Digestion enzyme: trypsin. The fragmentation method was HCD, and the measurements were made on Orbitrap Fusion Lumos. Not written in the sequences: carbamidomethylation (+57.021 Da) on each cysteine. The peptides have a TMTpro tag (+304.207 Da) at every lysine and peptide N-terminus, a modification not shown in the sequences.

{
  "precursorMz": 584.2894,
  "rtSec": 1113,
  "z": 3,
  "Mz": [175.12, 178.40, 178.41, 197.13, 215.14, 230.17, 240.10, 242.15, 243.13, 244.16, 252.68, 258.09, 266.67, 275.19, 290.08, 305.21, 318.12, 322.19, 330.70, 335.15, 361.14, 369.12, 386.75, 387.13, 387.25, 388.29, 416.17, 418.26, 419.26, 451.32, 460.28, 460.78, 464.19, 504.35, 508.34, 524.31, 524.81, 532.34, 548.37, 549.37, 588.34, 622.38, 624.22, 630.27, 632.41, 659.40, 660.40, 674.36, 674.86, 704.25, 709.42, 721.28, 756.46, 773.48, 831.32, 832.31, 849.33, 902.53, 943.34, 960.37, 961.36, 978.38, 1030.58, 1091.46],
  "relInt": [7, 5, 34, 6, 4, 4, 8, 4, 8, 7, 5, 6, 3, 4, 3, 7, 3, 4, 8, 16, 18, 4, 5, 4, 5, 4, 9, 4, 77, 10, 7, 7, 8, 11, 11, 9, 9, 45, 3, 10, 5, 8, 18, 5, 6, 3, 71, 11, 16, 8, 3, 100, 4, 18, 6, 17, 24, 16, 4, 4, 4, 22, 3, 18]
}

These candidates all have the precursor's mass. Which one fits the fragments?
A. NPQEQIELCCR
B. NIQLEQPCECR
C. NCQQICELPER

B fits best. Counting the matched b and y ions gives 3 for A, 15 for B and 2 for C.

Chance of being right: 99%
Fragment assignments: 175.12 y1+ | 215.14 internal LE-CO | 242.15 internal IQ | 243.13 internal LE | 258.09 internal PC | 290.08 internal CE | 305.21 tag ion | 318.12 y2-NH3+ | 335.15 y2+ | 361.14 y5++ | 369.12 internal PCE-H2O | 387.13 internal PCE | 416.17 y6-H2O++ | 419.26 b1+ | 464.19 y3+ | 504.35 a2+ | 532.34 b2+ | 624.22 y4+ | 632.41 a3+ | 660.40 b3+ | 704.25 y5-NH3+ | 721.28 y5+ | 756.46 b4-NH3+ | 773.48 b4+ | 831.32 y6-H2O+ | 832.31 y6-NH3+ | 849.33 y6+ | 902.53 b5+ | 960.37 y7-H2O+ | 961.36 y7-NH3+ | 978.38 y7+ | 1030.58 b6+ | 1091.46 y8+